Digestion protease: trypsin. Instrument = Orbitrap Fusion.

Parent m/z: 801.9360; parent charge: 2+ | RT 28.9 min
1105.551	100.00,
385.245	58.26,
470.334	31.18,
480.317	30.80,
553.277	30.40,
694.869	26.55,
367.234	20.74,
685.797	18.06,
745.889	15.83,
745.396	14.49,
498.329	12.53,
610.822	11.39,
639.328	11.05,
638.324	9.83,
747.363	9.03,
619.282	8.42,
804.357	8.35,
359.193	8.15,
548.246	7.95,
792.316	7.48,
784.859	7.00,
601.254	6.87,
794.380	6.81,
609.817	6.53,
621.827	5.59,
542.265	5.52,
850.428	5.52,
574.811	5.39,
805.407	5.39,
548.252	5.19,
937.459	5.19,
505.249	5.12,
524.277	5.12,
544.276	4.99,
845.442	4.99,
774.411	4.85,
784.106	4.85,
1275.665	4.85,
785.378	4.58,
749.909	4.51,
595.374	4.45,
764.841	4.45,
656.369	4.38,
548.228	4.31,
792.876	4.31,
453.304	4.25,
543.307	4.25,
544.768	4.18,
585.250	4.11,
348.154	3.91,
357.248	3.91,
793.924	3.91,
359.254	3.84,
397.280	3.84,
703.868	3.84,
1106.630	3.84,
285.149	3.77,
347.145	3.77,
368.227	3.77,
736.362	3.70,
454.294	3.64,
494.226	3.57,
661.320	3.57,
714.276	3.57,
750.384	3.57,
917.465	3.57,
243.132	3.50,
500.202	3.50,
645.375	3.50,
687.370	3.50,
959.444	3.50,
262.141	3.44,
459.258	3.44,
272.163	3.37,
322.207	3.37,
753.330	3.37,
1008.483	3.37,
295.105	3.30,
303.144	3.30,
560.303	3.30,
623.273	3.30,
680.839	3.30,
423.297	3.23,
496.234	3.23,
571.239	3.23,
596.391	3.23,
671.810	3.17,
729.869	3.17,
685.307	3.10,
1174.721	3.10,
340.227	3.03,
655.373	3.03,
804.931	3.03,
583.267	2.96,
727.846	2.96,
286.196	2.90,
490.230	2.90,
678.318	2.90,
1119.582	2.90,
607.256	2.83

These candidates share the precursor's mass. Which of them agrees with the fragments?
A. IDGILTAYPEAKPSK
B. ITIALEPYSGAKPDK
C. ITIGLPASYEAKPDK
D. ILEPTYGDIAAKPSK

Answer: C
Matched b and y ion counts: 1 for A, 6 for B, 16 for C and 2 for D.

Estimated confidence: 99%
Annotation:
* 262.141 = y2
* 357.248 = a4
* 359.193 = y3
* 367.234 = b4-H2O
* 385.245 = b4
* 470.334 = a5
* 480.317 = b5-H2O
* 496.234 = y9-NH3(2+)
* 498.329 = b5
* 544.276 = y10-H2O(2+)
* 544.768 = y10-NH3(2+)
* 553.277 = y10(2+)
* 595.374 = b6
* 609.817 = y11(2+)
* 638.324 = y12(2+)
* 687.370 = y6
* 694.869 = y13(2+)
* 745.396 = y14(2+)
* 850.428 = y7
* 937.459 = y8
* 1008.483 = y9
* 1105.551 = y10
* 1275.665 = y12